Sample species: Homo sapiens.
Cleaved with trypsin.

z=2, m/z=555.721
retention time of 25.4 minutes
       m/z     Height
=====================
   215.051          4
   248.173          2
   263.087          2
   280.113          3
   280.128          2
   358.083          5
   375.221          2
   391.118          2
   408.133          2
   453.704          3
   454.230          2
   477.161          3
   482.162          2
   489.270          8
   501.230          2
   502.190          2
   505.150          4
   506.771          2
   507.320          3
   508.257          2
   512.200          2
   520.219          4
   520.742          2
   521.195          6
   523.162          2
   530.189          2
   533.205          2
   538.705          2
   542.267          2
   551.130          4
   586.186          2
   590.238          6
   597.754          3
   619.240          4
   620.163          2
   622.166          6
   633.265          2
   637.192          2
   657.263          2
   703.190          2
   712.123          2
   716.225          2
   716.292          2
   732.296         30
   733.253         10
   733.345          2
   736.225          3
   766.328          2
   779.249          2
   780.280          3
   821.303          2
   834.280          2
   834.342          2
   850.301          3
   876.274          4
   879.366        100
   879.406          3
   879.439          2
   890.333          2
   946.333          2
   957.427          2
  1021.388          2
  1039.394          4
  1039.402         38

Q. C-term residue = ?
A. K, that is, lysine.

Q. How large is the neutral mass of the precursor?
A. A neutral mass of 1109.427 Da follows from (m/z − 1.00728) × 2.

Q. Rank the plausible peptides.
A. {"AC(+57.02)FY(+79.97)NLDK": "confident, 99%"}

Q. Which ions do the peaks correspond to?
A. int(Y(+79.97)N) (358.083) | y(3) (375.221) | y(4) (489.270) | int(FY(+79.97)N) (505.150) | b(4) (622.166) | y(5) (732.296) | b(5) (736.225) | y(6) (879.366) | b(7)-18 (946.333) | y(7)-18 (1021.388) | y(7) (1039.394)

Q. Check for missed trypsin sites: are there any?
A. None.

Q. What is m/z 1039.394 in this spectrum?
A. The peak at m/z 1039.394 belongs to y(7), i.e. the last 7 residues (CFYNLDK), charge 1+.

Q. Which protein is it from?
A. Splicing factor 45 (RBM17, Q96I25), residues 384 to 391.